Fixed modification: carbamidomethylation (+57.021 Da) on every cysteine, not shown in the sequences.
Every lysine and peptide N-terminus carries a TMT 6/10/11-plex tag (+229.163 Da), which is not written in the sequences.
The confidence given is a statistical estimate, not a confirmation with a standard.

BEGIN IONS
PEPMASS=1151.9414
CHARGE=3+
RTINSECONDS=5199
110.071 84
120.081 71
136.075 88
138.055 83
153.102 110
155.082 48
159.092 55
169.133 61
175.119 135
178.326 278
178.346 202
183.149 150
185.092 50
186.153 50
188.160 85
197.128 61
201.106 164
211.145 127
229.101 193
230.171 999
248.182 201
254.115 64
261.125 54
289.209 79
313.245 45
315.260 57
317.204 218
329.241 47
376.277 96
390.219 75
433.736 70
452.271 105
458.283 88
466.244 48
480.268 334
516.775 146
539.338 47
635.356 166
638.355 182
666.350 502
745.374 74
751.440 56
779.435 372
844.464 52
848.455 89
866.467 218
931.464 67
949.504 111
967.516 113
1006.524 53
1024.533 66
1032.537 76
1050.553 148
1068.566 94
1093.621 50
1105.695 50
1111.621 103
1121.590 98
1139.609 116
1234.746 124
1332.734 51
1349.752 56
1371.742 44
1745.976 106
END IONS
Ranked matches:
#1 SYWLSTTAPLPMMPVAEDEIKPYISR	90%
Chemical formula: C153[13C]8H251N33[15N]2O44S2
Backbone bonds with an ion: 14 of 25
From protein: Collagen alpha-2(IV) chain (COL4A2, P08572)
Position in protein: 1564-1589
Organism: Homo sapiens
Precursor neutral mass: 3452.802 Da
Order not fixed by the main ion series: P9-L10, P11-M13, P14-D18, I20-K21, P22-S25
Peak labels: 136.075 (immonium Y), 159.092 (immonium W), 169.133 (internal-PV-CO), 175.119 (y1), 183.149 (internal-PL-CO), 197.128 (internal-PV), 201.106 (internal-PM-CO), 211.145 (internal-PL), 229.101 (internal-PM), 230.171 (whole tag), 261.125 (internal-PY), 289.209 (a1), 317.204 (b1), 452.271 (a2), 480.268 (b2), 635.356 (y5), 638.355 (a3), 666.350 (b3), 751.440 (a4), 779.435 (b4), 848.455 (b5-H2O), 866.467 (b5), 949.504 (b6-H2O), 967.516 (b6), 1050.553 (b7-H2O), 1068.566 (b7), 1105.695 (y7), 1121.590 (b8-H2O), 1139.609 (b8), 1234.746 (y8), 1349.752 (b10), 1745.976 (y13)

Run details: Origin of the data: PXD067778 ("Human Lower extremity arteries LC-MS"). Sampled organism(s): Homo sapiens. Experimental condition: material: lower extremity artery. Digest: trypsin. Which instrument and fragmentation? TripleTOF 5600 and HCD.